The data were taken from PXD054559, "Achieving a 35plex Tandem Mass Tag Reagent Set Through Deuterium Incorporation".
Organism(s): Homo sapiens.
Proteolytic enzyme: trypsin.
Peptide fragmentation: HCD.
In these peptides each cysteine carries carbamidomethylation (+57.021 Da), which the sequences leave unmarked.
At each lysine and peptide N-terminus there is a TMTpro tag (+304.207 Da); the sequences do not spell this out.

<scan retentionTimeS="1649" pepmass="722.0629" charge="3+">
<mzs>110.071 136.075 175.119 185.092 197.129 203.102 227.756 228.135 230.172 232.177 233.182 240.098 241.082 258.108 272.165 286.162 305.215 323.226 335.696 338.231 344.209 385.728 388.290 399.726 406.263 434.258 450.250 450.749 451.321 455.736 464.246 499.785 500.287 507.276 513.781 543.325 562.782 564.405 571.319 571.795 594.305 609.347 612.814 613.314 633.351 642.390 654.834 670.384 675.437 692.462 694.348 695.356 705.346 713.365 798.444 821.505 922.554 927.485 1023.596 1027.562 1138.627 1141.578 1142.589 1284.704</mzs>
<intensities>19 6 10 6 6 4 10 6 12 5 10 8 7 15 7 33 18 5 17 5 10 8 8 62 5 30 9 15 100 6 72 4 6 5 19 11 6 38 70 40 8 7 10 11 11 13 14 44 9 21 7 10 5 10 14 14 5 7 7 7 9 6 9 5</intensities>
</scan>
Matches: {"EHVQEVDTTEQLK": "near certain, 99%"}
Modified residues: only the fixed ones | Formula: C81[13C]14H156N20[15N]4O32 | Calculated monoisotopic mass: 2163.1669 Da | Explained intensity: 72% | Backbone bonds with an ion: 12 of 12 | Organism: Homo sapiens | Observed mass: 2163.167 Da
Fragment ions: 451.321 y1, 564.405 y2, 692.462 y3, 821.505 y4, 922.554 y5, 1023.596 y6, 1138.627 y7, 434.258 b1, 571.319 b2, 286.162 b2 2+, 670.384 b3, 335.696 b3 2+, 798.444 b4, 399.726 b4 2+, 927.485 b5, 464.246 b5 2+, 513.781 b6 2+, 1141.578 b7, 675.437 y3-NH3, 455.736 b5-NH3 2+, 562.782 b7-NH3 2+, 612.814 b8-H2O 2+, 406.263 a1, 543.325 a2, 642.390 a3, 185.092 int TT-H2O, 203.102 int TT, 228.135 int VQ, 240.098 int QE-H2O, 258.108 int QE, 110.071 imm(H), 305.215 whole tag, 613.314 b8-H2O 2+ isotope